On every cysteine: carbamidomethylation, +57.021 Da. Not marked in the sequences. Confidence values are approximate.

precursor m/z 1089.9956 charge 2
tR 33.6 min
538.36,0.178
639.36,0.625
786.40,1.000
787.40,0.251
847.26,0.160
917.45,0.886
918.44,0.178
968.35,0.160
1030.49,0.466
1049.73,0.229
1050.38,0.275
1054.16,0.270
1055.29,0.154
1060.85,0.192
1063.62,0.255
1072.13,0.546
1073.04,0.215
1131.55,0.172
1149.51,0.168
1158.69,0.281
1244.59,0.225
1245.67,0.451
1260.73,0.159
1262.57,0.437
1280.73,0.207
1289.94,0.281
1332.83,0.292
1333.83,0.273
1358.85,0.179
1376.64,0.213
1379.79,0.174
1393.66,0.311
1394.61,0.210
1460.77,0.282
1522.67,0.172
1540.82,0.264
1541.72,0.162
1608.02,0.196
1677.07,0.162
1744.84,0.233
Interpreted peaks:
538.36: y4
639.36: y5 +T
786.40: y6 +F
917.45: y7 +M
1030.49: y8 +L
1158.69: y10 +GA
1245.67: y11 +S
1332.83: y12 +S
1460.77: y13 +Q
1677.07: y15 +TD
847.26: b7
1149.51: b11
1262.57: b12 +L
1393.66: b13 +M
1540.82: b14 +F
1131.55: b11-H2O
1244.59: b12-H2O
1376.64: b13-NH3
1522.67: b14-H2O
787.40: y6 13C
918.44: y7 13C
1333.83: y12 13C
1394.61: b13 13C
1541.72: b14 13C
Top hit: NMEQTDQSSGALMFTSYIR
P(correct): 99%
Modifications: none | Monoisotopic mass: 2177.9722 Da | Bond coverage: 10 of 18 | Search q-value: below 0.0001 | Measured neutral mass: 2177.977 Da | Order not shown by the fragments: N1-Q4, T5-D6, G10-A11, S16-R19

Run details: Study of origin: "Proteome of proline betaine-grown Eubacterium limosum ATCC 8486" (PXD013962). Sample source (organism): Eubacterium limosum. Digest: trypsin. Acquisition was done on Orbitrap Fusion. Fragment tolerance: 0.5 m/z.